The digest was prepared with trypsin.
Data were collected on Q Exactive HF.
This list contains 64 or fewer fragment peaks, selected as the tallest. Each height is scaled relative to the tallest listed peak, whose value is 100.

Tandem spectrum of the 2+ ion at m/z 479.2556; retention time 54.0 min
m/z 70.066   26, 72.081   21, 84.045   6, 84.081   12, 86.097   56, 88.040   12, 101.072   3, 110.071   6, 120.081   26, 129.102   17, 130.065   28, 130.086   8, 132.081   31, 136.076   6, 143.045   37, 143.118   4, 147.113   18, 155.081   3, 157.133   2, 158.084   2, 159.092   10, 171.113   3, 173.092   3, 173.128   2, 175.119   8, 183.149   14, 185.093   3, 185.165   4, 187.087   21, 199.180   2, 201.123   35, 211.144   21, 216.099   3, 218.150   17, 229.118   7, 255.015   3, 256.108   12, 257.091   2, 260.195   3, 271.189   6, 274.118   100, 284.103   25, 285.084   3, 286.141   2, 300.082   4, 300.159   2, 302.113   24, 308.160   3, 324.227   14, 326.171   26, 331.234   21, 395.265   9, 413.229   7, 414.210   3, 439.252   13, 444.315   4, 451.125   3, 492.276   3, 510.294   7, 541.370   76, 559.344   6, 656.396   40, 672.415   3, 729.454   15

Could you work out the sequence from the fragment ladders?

The precursor at m/z 479.2556, charge 2+, has a neutral mass of 956.497 Da.

y ladder, read from the C-terminal end, beginning with water plus a proton (19.018):
y1 147.113: +128.095 = K
y2 218.150: +71.037 = A
y3 331.234: +113.084 = L/I
y4 444.315: +113.081 = L/I
y5 541.370: +97.055 = P
y6 656.396: +115.026 = D
From the final y ion to the whole peptide (MH+): 301.11 = a gap (could be D + W, in either order)

Combined: <gap 301.11>DPLLAK. These steps give only the mass of each gap. Read L as L or I.

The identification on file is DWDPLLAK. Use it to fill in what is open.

DW accounts for the 301.11 gap (calc. 301.106).
Calculated mass 956.497 Da; observed 956.497 Da.

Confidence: 0.99
Matched peaks:
mz,ion
147.11,y1
218.15,y2
331.23,y3
444.32,y4
541.37,y5
271.19,y5²⁺
656.40,y6
302.11,b2
129.10,y1-H2O
130.09,y1-NH3
201.12,y2-NH3
413.23,y7-NH3²⁺
284.10,b2-H2O
88.04,a1
274.12,a2
183.15,PL-CO internal
211.14,PL internal
324.23,PLL internal
326.17,DPL internal
395.27,PLLA internal
439.25,DPLL internal
70.07,imm P
84.08,imm K-NH3
86.10,imm L/I
159.09,imm W